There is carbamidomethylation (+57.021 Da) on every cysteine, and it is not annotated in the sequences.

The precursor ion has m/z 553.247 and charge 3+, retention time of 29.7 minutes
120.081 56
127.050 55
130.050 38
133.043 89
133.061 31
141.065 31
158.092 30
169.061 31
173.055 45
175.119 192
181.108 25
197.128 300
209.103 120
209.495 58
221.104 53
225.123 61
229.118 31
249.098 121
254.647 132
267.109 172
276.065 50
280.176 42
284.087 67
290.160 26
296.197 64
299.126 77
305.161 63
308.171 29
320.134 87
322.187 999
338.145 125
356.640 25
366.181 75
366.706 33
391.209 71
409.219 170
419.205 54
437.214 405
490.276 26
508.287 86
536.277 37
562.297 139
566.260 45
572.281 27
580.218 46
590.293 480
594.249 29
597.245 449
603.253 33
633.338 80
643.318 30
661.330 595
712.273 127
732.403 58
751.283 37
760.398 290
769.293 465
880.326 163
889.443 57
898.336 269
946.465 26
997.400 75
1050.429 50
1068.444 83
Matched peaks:
322.187,y2
661.330,b6
590.293,b5
769.293,y6
597.245,y4
437.214,y3
197.128,a2
760.398,b7
898.336,y7
175.119,y1
267.109,internal EH
880.326,y7-H2O
562.297,a5
712.273,y5
338.145,internal EHA
249.098,internal EH-H2O
209.103,internal HA
133.043,imm. C(cam)
320.134,internal EHA-H2O
1068.444,y9
633.338,a6
299.126,y4++
997.400,y8
296.197,a3
305.161,y2-NH3
225.123,b2
732.403,a7
889.443,b8
120.081,imm. F
419.205,y3-H2O
276.065,internal DC
1050.429,y9-H2O
580.218,y4-NH3
173.055,internal GD
751.283,y6-H2O
603.253,y10++
229.118,internal VE
158.092,y1-NH3
643.318,b6-H2O
594.249,y10-H2O++
308.171,internal HAV
572.281,b5-H2O
946.465,b9
181.108,internal HA-CO
356.640,y5++
Best match: [-17.0265]-QLVEHAVEGDCDFR [0.99]
Modified residues: cyclisation to pyroglutamate on the N-terminus; Bonds covered: 11 of 13; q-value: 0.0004; Precursor neutral mass: 1656.719 Da; Order not shown by the fragments: Q1-L2, V3-E4

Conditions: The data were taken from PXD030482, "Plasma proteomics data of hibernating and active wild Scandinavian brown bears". Species: Ursus arctos arctos. The sample: material: blood plasma (EDTA); extract: 50K MWCO filter permeate. Protease: trypsin. The peptide ions were fragmented by HCD; the mass spectrometer was Q Exactive HF.